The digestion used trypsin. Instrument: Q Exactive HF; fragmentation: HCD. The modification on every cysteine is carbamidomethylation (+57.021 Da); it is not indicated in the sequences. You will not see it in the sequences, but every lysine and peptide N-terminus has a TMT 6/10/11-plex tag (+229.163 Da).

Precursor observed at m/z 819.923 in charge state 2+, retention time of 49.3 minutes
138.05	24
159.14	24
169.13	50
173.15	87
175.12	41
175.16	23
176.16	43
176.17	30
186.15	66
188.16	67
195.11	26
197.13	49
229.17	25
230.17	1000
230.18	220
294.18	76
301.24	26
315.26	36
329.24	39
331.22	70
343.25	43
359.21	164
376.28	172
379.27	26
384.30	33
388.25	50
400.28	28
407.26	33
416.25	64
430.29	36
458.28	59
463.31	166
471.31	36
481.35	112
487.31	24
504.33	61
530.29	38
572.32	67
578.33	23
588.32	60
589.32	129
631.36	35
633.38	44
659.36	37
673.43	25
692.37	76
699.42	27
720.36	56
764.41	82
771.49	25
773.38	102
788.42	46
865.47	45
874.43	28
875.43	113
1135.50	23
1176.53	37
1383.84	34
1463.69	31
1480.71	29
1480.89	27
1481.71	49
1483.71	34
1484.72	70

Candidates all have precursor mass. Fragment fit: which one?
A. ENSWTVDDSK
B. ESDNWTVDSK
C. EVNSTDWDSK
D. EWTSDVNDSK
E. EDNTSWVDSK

The answer is C. Matched b and y fragment ions: 5 for A, 5 for B, 10 for C, 6 for D and 5 for E.

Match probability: 0.99
Fragment annotation:
- whole tag, 230.17
- y1, 376.28
- y2, 463.31
- b1, 359.21
- b6, 875.43
- y4, 764.41
- a1, 331.22
- b3, 572.32
- b2, 458.28
- b8, 1176.53
- b4, 659.36
- a2, 430.29
- a4, 631.36
- y3, 578.33